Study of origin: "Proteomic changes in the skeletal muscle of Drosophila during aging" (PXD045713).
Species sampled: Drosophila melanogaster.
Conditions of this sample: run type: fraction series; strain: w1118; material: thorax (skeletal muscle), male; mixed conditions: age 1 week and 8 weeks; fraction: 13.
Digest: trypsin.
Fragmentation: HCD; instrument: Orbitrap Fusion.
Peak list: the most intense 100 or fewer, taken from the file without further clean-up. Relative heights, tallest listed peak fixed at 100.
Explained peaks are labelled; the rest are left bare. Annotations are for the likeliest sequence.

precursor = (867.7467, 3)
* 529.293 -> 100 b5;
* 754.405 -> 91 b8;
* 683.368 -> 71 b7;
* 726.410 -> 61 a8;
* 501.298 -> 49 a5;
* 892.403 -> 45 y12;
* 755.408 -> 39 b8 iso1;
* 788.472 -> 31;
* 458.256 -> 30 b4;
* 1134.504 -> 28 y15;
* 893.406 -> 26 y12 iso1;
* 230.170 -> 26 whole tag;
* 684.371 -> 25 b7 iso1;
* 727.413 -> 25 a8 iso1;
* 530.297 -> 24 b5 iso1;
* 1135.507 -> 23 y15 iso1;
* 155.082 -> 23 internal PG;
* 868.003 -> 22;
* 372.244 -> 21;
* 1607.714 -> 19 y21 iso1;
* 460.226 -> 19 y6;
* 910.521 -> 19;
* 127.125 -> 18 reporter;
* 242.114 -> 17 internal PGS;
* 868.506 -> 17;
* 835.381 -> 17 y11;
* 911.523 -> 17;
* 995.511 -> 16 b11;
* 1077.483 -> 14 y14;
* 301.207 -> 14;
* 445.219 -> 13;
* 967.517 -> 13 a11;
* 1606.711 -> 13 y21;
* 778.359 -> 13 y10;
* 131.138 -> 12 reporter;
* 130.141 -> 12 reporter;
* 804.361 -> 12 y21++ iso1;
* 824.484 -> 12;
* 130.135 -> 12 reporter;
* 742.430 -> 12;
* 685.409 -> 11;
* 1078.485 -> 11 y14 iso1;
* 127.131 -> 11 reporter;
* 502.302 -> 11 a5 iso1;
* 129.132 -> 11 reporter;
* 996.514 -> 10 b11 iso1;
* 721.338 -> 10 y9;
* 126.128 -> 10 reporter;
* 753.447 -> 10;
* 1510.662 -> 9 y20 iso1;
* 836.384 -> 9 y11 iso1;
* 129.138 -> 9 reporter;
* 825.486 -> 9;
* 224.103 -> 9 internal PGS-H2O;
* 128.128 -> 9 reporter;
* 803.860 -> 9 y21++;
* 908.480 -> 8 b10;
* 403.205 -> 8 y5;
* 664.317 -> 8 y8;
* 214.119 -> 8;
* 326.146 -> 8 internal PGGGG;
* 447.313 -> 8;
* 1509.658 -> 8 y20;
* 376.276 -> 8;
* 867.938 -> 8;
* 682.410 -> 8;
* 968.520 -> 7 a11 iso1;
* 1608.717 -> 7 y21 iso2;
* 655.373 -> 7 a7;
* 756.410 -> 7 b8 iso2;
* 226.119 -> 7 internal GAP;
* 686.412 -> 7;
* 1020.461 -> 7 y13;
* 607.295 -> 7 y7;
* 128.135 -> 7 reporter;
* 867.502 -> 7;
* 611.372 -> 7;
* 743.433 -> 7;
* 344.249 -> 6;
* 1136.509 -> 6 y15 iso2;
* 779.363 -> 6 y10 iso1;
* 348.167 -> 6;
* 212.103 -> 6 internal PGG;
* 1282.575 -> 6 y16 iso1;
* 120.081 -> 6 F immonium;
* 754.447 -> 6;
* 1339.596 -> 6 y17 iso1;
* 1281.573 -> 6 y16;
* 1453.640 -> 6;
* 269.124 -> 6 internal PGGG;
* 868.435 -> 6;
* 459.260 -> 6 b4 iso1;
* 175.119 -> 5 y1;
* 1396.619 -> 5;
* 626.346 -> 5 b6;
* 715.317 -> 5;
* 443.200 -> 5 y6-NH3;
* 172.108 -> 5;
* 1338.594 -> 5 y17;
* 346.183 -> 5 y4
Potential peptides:
- (+229.16)-GGGGAPGAPGSPGGGGFGGQGGGGGFGGGGGR, 0.99
Theoretical neutral mass: 2600.2068 Da | Bond coverage: 23 of 31 | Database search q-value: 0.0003 | Precursor neutral mass: 2600.218 Da | Order not fixed by the main ion series: G1-G4, P9-G10